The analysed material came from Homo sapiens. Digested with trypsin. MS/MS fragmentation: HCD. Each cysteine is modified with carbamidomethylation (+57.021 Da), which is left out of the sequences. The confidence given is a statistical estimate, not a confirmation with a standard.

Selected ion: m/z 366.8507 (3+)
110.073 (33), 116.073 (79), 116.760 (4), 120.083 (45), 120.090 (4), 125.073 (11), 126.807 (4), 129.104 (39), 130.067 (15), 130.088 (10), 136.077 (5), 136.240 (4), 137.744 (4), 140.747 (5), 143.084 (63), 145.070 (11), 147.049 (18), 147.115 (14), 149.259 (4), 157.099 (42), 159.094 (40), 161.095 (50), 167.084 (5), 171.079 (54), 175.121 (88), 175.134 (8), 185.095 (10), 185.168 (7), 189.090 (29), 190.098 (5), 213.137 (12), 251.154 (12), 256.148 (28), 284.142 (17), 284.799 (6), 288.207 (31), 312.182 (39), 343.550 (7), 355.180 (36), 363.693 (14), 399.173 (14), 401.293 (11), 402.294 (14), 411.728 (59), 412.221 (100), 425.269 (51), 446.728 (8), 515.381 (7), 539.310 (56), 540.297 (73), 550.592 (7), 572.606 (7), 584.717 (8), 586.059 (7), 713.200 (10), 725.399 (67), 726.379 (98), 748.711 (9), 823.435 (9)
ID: STSPWN[Deamidated]LHR
How sure: 0.99
PTMs: deamidation on N6
Elemental formula: C48H71N15O15
Calculated monoisotopic mass: 1097.5254 Da
Precursor error: +4.4 ppm
Backbone bonds with an ion: 7 of 8
Neutral mass: 1097.530 Da
Annotated peaks: y1 = 175.121, y2 = 312.182, y3 = 425.269, y3++ = 213.137, y4 = 540.297, y5 = 726.379, y5++ = 363.693, y6 = 823.435, y6++ = 412.221, b2 = 189.090, y5-NH3++ = 355.180, y7-H2O++ = 446.728, b2-H2O = 171.079, a2 = 161.095, int(SP-CO) = 157.099, int(SP-H2O) = 167.084, int(SP) = 185.095, int(LH) = 251.154, int(PW-CO) = 256.148, int(PW) = 284.142, int(PWN[Deamidated]) = 399.173, immonium H = 110.073, immonium W = 159.094